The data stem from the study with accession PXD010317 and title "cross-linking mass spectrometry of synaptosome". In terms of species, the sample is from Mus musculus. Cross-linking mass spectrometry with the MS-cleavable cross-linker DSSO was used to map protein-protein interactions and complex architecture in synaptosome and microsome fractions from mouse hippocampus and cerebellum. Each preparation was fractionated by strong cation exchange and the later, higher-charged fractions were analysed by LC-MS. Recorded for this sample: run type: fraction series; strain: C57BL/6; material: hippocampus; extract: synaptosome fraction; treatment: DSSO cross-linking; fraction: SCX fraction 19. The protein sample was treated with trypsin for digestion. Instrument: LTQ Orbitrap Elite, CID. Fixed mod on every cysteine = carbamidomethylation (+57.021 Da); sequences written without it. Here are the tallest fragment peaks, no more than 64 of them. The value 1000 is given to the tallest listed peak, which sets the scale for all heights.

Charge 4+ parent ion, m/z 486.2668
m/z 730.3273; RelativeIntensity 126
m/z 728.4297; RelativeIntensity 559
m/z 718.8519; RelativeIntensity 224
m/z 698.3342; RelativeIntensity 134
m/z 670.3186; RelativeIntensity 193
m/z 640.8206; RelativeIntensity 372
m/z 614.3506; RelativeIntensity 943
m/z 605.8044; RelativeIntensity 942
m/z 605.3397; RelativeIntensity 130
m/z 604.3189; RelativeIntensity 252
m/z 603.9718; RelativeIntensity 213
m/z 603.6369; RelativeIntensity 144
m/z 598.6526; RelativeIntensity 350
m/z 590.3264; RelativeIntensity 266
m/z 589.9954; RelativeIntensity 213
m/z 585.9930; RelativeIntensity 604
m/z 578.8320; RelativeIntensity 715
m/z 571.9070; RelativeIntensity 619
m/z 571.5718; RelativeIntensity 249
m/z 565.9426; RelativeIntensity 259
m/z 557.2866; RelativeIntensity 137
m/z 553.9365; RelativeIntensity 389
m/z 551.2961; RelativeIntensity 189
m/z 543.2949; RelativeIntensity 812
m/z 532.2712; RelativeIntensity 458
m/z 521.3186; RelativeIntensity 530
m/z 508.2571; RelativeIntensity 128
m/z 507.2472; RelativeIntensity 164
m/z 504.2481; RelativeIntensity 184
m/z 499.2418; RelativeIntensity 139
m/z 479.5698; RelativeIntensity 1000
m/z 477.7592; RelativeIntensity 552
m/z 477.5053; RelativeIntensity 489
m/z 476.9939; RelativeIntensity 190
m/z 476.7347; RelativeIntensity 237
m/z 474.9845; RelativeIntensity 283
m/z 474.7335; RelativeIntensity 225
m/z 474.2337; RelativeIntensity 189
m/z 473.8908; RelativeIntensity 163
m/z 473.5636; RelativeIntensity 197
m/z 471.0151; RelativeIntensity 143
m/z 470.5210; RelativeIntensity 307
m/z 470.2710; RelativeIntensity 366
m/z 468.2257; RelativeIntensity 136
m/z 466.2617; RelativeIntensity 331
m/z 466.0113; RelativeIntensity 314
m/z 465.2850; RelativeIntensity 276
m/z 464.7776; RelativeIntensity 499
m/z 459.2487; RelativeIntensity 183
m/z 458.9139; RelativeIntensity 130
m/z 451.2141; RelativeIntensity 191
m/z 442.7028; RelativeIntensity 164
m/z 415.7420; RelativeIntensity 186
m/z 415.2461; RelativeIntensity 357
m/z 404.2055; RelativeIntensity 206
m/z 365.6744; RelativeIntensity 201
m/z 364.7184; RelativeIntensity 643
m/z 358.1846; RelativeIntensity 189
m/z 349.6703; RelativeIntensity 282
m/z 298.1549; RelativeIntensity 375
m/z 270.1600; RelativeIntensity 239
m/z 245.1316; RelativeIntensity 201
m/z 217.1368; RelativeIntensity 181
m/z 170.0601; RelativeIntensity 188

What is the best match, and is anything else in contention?
WKPVGM(+15.99)ADLVTPEQVKK, 99%

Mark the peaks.
- y6, 728.4297
- y6++, 364.7184
- y7++, 415.2461
- y8++, 464.7776
- y9++, 521.3186
- y10++, 578.8320
- y11++, 614.3506
- y12+++, 458.9139
- y15+++, 543.2949
- y16+++, 585.9930
- b6++, 358.1846
- b8++, 451.2141
- b10++, 557.2866
- y11-H2O++, 605.3397
- b2-NH3, 298.1549
- b5-NH3, 551.2961
- b6-NH3, 698.3342
- b6-NH3++, 349.6703
- b8-NH3++, 442.7028
- b9-NH3++, 499.2418
- precursor-CH4SO++++, 470.2710
- y12+++ M+1, 459.2487
- precursor-CH4SO++++ M+1, 470.5210